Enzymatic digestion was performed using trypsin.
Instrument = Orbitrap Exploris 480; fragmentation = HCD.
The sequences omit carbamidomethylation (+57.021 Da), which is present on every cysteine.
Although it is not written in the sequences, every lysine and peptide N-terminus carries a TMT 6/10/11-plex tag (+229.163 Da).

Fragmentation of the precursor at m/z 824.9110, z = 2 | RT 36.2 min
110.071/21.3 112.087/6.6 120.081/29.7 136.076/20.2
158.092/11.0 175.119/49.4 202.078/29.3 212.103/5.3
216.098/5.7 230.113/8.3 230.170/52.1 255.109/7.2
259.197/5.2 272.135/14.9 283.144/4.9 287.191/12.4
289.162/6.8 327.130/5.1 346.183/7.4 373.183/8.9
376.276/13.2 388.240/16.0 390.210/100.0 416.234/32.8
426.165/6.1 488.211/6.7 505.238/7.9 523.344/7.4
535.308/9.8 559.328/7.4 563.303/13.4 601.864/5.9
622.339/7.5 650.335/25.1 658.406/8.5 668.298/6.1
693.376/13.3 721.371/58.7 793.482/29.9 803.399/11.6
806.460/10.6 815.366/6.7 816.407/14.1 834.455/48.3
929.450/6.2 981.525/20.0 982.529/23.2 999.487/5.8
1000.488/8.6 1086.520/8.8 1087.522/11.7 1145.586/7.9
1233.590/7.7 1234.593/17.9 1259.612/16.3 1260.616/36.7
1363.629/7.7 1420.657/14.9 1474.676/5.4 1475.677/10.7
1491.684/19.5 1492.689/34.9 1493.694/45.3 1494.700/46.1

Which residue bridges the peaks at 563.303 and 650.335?
That is a gap of 87.032, so it matches serine (S) (residue mass 87.032).

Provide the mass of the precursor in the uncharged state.
From (m/z − 1.00728) × 2 we get 1647.807 Da.

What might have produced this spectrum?
GEFSAIFYDTNR, 99%

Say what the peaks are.
175.12 y1 | 289.16 y2 | 390.21 y3 | 505.24 y4 | 668.30 y5 | 815.37 y6 | 999.49 y8 | 1086.52 y9 | 1233.59 y10 | 287.19 b1 | 416.23 b2 | 563.30 b3 | 650.34 b4 | 721.37 b5 | 834.46 b6 | 981.53 b7 | 1259.61 b9 | 158.09 y1-NH3 | 272.14 y2-NH3 | 373.18 y3-NH3 | 488.21 y4-NH3 | 259.20 a1 | 388.24 a2 | 535.31 a3 | 622.34 a4 | 693.38 a5 | 806.46 a6 | 216.10 int TN | 426.17 int FYD | 112.09 imm R-NH3 | 120.08 imm F | 136.08 imm Y | 230.17 intact tag | 982.53 b7 isotope | 1087.52 y9 isotope

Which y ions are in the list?
y1, y2, y3, y4, y5, y6, y8, y9 and y10.

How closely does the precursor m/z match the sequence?
The calculated m/z equals 824.9121; accordingly, the error equals -1.3 ppm.